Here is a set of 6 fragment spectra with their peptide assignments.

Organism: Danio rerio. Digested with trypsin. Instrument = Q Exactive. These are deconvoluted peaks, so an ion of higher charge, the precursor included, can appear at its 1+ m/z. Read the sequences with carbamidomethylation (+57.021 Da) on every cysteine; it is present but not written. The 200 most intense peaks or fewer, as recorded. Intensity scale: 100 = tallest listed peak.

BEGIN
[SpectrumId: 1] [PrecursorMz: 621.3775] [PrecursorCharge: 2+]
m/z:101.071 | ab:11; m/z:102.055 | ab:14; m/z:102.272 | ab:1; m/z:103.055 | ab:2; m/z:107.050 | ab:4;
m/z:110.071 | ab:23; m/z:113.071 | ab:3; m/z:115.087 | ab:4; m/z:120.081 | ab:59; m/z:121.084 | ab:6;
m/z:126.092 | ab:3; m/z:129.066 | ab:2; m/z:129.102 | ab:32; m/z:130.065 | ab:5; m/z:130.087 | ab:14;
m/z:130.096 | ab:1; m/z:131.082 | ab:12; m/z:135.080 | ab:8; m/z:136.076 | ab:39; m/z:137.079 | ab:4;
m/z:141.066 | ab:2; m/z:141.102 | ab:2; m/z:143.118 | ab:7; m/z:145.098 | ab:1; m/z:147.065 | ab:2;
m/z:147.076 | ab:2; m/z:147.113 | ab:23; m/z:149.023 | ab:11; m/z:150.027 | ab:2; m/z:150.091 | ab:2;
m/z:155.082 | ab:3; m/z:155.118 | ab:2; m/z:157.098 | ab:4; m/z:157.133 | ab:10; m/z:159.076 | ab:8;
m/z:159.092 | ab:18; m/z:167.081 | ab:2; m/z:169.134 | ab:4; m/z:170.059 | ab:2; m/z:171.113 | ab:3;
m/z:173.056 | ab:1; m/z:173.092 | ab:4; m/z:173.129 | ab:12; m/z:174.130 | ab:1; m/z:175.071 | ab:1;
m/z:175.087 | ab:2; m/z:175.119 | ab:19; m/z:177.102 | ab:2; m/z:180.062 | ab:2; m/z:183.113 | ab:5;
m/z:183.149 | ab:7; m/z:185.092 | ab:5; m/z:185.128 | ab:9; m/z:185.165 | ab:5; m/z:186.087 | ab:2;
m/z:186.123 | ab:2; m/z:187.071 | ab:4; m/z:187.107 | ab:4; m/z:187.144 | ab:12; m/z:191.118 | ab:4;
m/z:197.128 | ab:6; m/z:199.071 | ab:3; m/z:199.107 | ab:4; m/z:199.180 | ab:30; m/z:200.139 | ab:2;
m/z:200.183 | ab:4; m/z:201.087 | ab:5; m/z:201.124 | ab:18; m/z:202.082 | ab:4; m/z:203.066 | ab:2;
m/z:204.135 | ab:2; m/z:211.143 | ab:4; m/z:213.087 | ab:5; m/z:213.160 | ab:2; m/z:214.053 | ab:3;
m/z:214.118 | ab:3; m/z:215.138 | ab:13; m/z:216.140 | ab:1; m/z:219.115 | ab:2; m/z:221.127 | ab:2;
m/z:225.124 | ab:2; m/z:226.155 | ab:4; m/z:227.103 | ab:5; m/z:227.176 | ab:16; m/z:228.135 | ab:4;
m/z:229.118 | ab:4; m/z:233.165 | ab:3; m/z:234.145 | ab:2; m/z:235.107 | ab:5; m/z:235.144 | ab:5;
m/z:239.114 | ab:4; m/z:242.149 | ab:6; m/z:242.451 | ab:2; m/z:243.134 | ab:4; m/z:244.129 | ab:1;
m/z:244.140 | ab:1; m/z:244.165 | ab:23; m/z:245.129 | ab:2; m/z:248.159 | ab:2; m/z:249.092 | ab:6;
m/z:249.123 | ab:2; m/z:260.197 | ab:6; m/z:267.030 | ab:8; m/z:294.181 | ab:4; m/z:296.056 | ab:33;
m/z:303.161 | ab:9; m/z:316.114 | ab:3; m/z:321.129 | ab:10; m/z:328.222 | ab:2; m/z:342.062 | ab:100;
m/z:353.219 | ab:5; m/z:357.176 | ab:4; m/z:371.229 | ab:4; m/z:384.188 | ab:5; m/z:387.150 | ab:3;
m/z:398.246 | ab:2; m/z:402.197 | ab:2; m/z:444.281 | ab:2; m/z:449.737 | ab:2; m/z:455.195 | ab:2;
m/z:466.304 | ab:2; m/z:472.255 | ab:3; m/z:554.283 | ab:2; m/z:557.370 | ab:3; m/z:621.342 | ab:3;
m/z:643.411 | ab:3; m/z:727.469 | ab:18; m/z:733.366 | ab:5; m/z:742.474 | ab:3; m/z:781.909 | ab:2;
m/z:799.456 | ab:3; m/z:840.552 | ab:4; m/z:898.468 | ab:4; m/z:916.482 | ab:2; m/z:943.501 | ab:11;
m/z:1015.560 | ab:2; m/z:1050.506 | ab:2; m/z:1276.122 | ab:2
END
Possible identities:
1. LSNSIGLISLPK - 0.90
Elemental formula: C56H100N14O17
Mass error: +1.1 ppm
Matched intensity: 17%
From protein: Granzyme-like protein 1 (si:dkey-21e2.4, A0A8M9PSZ8)
Order not shown by the fragments: L1-S2, N3-S4, G6-L7, S9-L10
Fragment ions: 147.113 [y1] | 244.165 [y2] | 444.281 [y4] | 557.370 [y5] | 727.469 [y7] | 840.552 [y8] | 201.124 [b2] | 402.197 [b4] | 129.102 [y1-H2O] | 130.087 [y1-NH3] | 226.155 [y2-H2O] | 183.113 [b2-H2O] | 384.188 [b4-H2O] | 173.129 [a2] | 174.130 [a2 M+1]

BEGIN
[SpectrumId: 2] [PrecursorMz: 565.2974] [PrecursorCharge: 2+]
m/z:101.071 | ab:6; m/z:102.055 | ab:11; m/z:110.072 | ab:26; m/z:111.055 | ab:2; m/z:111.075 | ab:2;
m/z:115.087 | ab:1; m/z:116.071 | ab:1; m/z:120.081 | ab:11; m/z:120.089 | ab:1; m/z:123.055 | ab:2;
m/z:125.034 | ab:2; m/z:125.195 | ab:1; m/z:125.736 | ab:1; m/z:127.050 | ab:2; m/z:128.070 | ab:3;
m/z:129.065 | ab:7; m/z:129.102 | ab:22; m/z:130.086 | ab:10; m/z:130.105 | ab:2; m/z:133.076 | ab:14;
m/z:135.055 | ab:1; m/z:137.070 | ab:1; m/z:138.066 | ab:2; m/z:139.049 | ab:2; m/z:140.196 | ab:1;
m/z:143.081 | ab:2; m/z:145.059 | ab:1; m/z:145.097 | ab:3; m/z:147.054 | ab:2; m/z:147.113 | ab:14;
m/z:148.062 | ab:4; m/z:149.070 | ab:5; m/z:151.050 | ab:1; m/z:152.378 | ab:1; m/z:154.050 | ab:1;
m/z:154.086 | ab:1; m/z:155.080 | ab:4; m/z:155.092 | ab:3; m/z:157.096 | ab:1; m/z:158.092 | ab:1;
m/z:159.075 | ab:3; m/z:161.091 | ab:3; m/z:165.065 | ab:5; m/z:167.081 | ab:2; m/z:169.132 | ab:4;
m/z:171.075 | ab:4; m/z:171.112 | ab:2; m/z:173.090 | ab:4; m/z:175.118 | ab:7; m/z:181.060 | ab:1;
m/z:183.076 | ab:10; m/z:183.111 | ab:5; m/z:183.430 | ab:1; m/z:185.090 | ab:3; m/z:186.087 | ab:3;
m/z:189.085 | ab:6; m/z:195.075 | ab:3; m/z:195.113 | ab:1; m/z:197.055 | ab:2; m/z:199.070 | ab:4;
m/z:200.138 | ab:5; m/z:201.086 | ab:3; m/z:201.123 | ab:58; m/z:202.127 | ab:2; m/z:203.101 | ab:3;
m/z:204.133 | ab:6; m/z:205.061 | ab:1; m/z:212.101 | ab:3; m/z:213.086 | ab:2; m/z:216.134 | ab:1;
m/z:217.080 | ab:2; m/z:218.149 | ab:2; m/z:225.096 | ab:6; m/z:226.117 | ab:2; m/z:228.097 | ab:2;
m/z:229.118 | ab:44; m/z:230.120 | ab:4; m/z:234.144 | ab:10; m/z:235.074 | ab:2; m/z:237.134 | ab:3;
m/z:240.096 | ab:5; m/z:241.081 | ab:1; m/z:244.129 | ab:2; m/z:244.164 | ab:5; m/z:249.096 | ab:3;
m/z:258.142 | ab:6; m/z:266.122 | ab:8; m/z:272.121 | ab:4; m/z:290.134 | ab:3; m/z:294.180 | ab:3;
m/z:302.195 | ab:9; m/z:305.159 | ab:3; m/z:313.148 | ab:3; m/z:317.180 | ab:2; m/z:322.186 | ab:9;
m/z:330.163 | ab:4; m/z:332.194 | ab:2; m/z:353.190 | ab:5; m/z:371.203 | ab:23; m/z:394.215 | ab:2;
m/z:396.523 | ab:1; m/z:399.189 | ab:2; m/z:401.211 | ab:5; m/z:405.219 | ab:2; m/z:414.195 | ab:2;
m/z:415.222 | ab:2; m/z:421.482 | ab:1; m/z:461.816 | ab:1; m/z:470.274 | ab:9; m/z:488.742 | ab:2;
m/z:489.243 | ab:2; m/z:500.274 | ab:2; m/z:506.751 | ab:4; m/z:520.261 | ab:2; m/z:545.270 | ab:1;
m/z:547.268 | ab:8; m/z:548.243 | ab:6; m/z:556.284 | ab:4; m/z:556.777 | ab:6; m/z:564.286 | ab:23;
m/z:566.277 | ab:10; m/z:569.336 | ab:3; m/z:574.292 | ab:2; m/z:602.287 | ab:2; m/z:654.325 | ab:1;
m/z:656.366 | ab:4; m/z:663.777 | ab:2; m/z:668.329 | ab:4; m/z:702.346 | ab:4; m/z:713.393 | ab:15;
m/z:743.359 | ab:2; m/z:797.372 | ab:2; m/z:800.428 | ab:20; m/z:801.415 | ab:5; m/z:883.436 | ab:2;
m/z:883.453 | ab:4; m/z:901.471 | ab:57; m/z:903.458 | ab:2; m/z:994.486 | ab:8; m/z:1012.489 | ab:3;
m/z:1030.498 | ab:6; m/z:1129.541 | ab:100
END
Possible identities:
1. VETSGSVVHSK - 0.99
Elemental formula: C47H80N14O18
Mass error: +2.4 ppm
Matched intensity: 47%
From protein: AHNAK nucleoprotein (ahnak, F1QZ50)
Order not shown by the fragments: none
Fragment ions: 147.113 [y1] | 234.144 [y2] | 371.203 [y3] | 470.274 [y4] | 569.336 [y5] | 656.366 [y6] | 713.393 [y7] | 800.428 [y8] | 901.471 [y9] | 1030.498 [y10] | 229.118 [b2] | 330.163 [b3] | 129.102 [y1-H2O] | 130.086 [y1-NH3] | 216.134 [y2-H2O] | 353.190 [y3-H2O] | 883.453 [y9-H2O] | 1012.489 [y10-H2O] | 506.751 [y10-H2O++] | 399.189 [b4-H2O] | 201.123 [a2] | 556.284 [prec-H2O++] | 556.777 [prec-NH3++] | 127.050 [int SG-H2O] | 145.059 [int SG] | 161.091 [int TS-CO] | 171.075 [int TS-H2O] | 189.085 [int TS] | 225.096 [int HS] | 226.117 [int GSV-H2O] | 237.134 [int VH] | 244.129 [int GSV] | 102.055 [immonium E] | 110.072 [immonium H] | 111.075 [immonium H M+1] | 130.105 [y1-H2O M+1] | 202.127 [a2 M+1] | 230.120 [b2 M+1]

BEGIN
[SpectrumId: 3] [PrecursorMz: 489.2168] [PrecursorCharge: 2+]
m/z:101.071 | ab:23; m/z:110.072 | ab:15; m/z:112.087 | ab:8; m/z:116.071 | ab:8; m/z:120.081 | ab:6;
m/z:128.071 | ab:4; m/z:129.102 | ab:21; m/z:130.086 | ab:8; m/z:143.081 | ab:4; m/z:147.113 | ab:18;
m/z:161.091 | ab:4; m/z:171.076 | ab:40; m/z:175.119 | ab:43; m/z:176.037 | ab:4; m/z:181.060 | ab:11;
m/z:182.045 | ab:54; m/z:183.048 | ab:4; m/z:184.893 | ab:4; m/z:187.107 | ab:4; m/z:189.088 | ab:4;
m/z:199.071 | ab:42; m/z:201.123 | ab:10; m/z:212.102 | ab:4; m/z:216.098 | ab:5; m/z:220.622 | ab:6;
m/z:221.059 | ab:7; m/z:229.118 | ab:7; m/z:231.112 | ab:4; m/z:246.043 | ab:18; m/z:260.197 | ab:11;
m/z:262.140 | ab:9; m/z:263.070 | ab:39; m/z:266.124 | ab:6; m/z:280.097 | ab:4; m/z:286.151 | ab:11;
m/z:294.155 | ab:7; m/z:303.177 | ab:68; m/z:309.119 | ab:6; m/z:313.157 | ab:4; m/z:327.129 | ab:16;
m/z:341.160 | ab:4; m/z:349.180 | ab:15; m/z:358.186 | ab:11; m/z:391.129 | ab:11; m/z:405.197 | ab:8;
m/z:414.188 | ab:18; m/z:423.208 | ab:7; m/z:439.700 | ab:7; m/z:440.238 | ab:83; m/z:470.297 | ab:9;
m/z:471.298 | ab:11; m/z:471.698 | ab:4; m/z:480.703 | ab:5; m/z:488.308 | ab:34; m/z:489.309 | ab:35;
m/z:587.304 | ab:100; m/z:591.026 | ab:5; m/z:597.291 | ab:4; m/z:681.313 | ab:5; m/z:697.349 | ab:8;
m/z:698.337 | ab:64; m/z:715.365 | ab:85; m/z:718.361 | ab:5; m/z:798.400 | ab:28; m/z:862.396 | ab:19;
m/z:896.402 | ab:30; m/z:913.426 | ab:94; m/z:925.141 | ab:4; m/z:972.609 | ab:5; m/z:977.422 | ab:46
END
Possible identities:
1. DM(ox)QFHQR - 0.99
Elemental formula: C40H60N14O13S
Mass error: +0.6 ppm
Matched intensity: 56%
From protein: Beta-crystallin B1 (crybb1, Q6DGZ8)
Order not shown by the fragments: none
Fragment ions: 175.119 [y1] | 303.177 [y2] | 440.238 [y3] | 587.304 [y4] | 294.155 [y4++] | 715.365 [y5] | 358.186 [y5++] | 862.396 [y6] | 263.070 [b2] | 391.129 [b3] | 286.151 [y2-NH3] | 423.208 [y3-NH3] | 698.337 [y5-NH3] | 798.400 [y6-CH4SO] | 199.071 [b2-CH4SO] | 327.129 [b3-CH4SO] | 480.703 [prec-NH3++] | 977.422 [prec] | 266.124 [int HQ] | 101.071 [immonium Q] | 110.072 [immonium H] | 112.087 [immonium R-NH3] | 120.081 [immonium F]

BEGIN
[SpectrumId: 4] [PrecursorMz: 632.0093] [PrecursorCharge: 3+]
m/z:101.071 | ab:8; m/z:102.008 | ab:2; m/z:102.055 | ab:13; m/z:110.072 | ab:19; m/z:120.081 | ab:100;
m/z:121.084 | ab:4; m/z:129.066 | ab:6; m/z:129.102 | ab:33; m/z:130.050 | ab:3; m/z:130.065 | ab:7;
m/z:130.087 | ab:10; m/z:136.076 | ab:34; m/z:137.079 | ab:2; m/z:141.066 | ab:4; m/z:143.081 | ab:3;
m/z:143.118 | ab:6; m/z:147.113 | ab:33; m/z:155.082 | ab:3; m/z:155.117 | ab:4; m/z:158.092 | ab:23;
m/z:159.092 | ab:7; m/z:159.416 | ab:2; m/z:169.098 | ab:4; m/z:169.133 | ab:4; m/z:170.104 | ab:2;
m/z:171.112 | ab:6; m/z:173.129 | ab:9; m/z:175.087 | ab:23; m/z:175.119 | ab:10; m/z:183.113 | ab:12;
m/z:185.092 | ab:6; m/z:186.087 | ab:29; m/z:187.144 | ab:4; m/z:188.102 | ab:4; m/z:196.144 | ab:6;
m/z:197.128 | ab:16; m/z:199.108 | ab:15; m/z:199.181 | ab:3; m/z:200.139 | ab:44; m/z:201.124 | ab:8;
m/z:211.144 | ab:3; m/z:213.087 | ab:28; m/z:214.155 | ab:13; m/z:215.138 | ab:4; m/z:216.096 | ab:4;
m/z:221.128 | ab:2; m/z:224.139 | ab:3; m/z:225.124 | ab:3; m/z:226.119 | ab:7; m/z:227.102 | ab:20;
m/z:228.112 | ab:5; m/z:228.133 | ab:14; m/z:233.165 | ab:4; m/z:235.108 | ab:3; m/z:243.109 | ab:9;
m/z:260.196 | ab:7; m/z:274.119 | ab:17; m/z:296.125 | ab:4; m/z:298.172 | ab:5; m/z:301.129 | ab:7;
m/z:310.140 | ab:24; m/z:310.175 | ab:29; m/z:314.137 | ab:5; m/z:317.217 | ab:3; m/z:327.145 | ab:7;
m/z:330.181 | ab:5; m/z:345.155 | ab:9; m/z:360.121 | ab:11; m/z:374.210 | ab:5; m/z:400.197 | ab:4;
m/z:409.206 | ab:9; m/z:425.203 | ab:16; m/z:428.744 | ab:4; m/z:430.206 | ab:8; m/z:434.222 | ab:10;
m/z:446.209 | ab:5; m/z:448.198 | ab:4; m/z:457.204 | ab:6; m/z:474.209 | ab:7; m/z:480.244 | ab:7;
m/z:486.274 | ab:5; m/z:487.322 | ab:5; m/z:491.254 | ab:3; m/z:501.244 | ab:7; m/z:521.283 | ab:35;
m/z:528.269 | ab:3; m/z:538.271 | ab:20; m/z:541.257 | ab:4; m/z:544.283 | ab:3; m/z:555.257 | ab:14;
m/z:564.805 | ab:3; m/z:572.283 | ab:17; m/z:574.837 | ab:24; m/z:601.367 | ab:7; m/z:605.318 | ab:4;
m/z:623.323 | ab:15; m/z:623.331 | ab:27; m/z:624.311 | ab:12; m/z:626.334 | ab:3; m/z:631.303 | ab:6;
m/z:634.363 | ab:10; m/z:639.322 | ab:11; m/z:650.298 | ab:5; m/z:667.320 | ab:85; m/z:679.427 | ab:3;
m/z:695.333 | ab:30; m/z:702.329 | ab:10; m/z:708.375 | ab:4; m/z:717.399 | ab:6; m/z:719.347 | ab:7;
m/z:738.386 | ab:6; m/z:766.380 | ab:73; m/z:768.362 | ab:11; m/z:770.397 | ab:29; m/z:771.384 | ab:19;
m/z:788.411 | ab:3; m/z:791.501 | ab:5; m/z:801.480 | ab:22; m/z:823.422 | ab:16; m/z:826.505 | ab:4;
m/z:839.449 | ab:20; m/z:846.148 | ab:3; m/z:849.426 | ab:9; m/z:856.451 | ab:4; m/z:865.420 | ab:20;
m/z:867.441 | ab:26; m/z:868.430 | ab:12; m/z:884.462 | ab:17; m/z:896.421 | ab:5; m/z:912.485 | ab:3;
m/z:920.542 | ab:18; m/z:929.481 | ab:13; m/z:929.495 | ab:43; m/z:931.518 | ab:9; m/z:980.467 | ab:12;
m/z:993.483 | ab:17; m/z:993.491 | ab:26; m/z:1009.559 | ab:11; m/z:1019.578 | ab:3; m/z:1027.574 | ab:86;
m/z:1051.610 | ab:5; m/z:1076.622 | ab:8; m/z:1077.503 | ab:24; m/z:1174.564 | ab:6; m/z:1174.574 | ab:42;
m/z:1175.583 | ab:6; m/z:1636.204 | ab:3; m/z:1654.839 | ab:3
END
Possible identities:
1. RFSFEVTPESLNINLK - 0.99
Elemental formula: C86H136N22O26
Mass error: +3.4 ppm
Matched intensity: 32%
From protein: Titin isoform X1 (ttn.1, A0AC58GHJ4)
Order not shown by the fragments: R1-F4, P8-E9, S10-L11, I13-N14
Fragment ions: 147.113 [y1] | 260.196 [y2] | 487.322 [y4] | 601.367 [y5] | 801.480 [y7] | 1027.574 [y9] | 538.271 [b4] | 667.320 [b5] | 766.380 [b6] | 867.441 [b7] | 434.222 [b7++] | 129.102 [y1-H2O] | 130.087 [y1-NH3] | 1009.559 [y9-H2O] | 650.298 [b5-NH3] | 849.426 [b7-H2O] | 695.333 [b12-H2O++] | 639.322 [a5] | 738.386 [a6] | 626.334 [prec-NH3+++] | 541.257 [int PESLN] | 102.055 [immonium E] | 120.081 [immonium F] | 121.084 [immonium F M+1]

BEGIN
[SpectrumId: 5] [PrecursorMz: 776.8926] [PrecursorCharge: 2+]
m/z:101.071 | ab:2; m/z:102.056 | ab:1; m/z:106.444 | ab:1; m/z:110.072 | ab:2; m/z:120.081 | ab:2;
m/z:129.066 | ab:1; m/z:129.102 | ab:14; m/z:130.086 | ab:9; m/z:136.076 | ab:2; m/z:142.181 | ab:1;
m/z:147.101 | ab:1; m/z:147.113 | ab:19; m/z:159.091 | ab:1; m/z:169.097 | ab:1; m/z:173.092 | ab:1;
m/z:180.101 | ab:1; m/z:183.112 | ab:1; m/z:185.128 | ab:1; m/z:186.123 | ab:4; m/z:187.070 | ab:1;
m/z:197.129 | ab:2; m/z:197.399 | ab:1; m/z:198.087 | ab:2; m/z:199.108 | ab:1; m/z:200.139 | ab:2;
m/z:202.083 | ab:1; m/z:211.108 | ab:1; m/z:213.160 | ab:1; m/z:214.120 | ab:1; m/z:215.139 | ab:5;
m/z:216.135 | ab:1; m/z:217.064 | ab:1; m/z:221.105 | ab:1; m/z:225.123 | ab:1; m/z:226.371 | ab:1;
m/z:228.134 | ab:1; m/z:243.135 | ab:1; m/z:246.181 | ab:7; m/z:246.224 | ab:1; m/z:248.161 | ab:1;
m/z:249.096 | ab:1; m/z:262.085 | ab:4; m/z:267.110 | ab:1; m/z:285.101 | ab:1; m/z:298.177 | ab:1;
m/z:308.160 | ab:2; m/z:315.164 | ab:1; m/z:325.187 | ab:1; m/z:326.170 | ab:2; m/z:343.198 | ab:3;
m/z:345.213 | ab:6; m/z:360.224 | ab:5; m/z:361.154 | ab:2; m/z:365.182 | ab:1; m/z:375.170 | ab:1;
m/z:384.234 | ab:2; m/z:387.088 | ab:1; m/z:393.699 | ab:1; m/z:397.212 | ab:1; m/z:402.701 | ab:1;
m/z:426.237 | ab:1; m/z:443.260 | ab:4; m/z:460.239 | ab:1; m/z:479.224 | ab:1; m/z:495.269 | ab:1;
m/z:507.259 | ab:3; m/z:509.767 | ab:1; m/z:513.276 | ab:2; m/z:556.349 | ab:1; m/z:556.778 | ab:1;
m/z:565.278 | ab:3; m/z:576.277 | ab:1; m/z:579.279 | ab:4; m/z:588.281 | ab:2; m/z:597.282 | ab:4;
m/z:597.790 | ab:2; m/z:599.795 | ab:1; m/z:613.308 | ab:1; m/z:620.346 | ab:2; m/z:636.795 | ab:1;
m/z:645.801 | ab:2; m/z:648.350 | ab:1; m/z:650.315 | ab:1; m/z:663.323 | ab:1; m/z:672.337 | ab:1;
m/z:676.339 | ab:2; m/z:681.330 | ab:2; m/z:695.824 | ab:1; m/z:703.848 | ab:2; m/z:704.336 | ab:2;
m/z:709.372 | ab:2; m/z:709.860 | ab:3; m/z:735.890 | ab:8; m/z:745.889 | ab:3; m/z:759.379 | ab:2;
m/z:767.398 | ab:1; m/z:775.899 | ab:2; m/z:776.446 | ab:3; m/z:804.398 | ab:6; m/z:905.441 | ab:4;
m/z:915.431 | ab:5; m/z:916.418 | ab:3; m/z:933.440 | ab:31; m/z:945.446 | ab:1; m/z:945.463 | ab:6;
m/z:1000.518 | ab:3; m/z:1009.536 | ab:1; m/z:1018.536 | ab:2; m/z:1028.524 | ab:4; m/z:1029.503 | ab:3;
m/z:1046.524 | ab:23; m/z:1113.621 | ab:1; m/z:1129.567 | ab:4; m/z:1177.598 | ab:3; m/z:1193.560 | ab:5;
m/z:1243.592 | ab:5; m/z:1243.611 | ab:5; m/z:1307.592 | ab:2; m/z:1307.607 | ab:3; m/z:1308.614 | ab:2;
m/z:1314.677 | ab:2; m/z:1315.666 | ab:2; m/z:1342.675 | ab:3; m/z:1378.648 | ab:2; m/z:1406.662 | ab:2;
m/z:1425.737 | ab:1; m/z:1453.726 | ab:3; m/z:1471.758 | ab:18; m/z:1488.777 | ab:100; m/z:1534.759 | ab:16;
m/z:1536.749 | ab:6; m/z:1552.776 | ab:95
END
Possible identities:
1. QVREYQELM(ox)NVK - 0.99
Elemental formula: C66H109N19O22S
Mass error: -0.6 ppm
Matched intensity: 51%
Order not shown by the fragments: Q1-V2
Fragment ions: 147.113 [y1] | 246.181 [y2] | 360.224 [y3] | 507.259 [y4] | 620.346 [y5] | 663.323 [y10++] | 228.134 [b2] | 384.234 [b3] | 513.276 [b4] | 676.339 [b5] | 804.398 [b6] | 402.701 [b6++] | 933.440 [b7] | 1046.524 [b8] | 1193.560 [b9] | 597.282 [b9++] | 1307.607 [b10] | 1406.662 [b11] | 129.102 [y1-H2O] | 130.086 [y1-NH3] | 343.198 [y3-NH3] | 443.260 [y4-CH4SO] | 576.277 [y9-H2O++] | 211.108 [b2-NH3] | 495.269 [b4-H2O] | 393.699 [b6-H2O++] | 915.431 [b7-H2O] | 916.418 [b7-NH3] | 1029.503 [b8-NH3] | 1129.567 [b9-CH4SO] | 588.281 [b9-H2O++] | 1243.611 [b10-CH4SO] | 1342.675 [b11-CH4SO] | 101.071 [a1] | 200.139 [a2] | 648.350 [a5] | 905.441 [a7] | 1018.536 [a8] | 1552.776 [prec] | 361.154 [int M(ox)NV] | 375.170 [int LM(ox)N] | 102.056 [immonium E] | 136.076 [immonium Y] | 1308.614 [b10 M+1]

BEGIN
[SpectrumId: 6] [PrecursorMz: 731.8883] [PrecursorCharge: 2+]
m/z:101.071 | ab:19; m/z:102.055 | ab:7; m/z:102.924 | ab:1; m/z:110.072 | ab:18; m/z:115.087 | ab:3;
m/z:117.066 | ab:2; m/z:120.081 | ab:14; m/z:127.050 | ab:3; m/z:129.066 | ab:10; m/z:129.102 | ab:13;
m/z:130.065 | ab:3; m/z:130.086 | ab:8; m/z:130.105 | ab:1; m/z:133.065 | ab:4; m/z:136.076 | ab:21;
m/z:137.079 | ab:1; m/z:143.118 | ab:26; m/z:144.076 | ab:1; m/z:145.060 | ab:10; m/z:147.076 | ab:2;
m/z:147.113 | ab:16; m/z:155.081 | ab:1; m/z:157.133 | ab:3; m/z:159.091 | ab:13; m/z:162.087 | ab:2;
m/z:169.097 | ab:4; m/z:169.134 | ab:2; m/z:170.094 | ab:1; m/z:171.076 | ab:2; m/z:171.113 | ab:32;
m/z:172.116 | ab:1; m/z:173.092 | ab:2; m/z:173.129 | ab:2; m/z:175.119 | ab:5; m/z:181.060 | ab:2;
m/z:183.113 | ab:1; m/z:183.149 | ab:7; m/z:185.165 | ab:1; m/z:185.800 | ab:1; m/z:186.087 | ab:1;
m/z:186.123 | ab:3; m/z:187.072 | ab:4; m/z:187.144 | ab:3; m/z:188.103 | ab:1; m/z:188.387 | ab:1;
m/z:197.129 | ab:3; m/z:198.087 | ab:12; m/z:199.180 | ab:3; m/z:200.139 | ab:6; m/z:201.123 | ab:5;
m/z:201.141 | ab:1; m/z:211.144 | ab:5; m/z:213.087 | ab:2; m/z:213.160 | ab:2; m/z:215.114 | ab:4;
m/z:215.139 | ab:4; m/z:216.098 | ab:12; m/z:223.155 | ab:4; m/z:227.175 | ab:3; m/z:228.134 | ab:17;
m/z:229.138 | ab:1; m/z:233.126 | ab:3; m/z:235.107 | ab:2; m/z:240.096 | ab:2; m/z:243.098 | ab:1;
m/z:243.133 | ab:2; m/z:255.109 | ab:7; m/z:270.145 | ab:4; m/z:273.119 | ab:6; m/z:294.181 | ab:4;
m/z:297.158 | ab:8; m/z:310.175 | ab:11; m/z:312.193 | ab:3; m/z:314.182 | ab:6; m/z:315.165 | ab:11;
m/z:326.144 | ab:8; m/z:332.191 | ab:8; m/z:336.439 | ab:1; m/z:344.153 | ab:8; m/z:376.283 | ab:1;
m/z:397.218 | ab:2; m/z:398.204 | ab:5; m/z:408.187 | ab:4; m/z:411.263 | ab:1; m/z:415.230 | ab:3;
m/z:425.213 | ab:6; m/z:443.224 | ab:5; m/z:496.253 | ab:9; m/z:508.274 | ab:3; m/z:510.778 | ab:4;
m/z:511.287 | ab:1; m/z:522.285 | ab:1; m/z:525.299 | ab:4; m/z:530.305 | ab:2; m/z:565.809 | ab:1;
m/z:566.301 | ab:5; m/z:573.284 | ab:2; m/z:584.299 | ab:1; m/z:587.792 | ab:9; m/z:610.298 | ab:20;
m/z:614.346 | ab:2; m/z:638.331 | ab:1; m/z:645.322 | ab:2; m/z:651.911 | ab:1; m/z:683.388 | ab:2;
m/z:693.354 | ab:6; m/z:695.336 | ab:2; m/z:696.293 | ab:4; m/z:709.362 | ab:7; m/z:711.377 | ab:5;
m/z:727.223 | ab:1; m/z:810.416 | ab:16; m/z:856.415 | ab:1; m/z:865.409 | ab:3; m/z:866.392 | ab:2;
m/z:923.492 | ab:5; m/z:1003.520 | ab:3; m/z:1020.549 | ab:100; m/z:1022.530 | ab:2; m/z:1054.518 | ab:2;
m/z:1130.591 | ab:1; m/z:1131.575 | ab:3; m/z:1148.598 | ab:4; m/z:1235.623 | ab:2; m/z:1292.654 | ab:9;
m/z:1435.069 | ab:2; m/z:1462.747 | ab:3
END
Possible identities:
1. VAGSQPLTVNWYK - 0.99
Elemental formula: C68H103N17O19
Mass error: +0.3 ppm
Matched intensity: 71%
From protein: Titin isoform X1 (ttn.2, A0AC58GHF7)
Order not shown by the fragments: V1-A2
Fragment ions: 147.113 [y1] | 310.175 [y2] | 496.253 [y3] | 610.298 [y4] | 709.362 [y5] | 810.416 [y6] | 923.492 [y7] | 1020.549 [y8] | 510.778 [y8++] | 1148.598 [y9] | 1235.623 [y10] | 1292.654 [y11] | 171.113 [b2] | 228.134 [b3] | 315.165 [b4] | 443.224 [b5] | 129.102 [y1-H2O] | 130.086 [y1-NH3] | 1003.520 [y8-NH3] | 1130.591 [y9-H2O] | 1131.575 [y9-NH3] | 565.809 [y9-H2O++] | 566.301 [y9-NH3++] | 297.158 [b4-H2O] | 425.213 [b5-H2O] | 143.118 [a2] | 200.139 [a3] | 415.230 [a5] | 117.066 [int GS-CO] | 127.050 [int GS-H2O] | 129.066 [int AG] | 145.060 [int GS] | 173.129 [int TV-CO] | 183.113 [int TV-H2O] | 183.149 [int PL-CO] | 187.144 [int LT-CO] | 188.103 [int SQ-CO] | 197.129 [int LT-H2O] | 198.087 [int SQ-H2O] | 201.123 [int TV] | 211.144 [int PL] | 215.139 [int LT] | 216.098 [int SQ] | 255.109 [int GSQ-H2O] | 273.119 [int GSQ] | 294.181 [int PLT-H2O] | 312.193 [int PLT] | 344.153 [int AGSQ] | 525.299 [int PLTVN] | 711.377 [int PLTVNW] | 101.071 [immonium Q] | 136.076 [immonium Y] | 159.091 [immonium W] | 130.105 [y1-H2O M+1] | 137.079 [immonium Y M+1] | 172.116 [b2 M+1] | 201.141 [a3 M+1] | 229.138 [b3 M+1]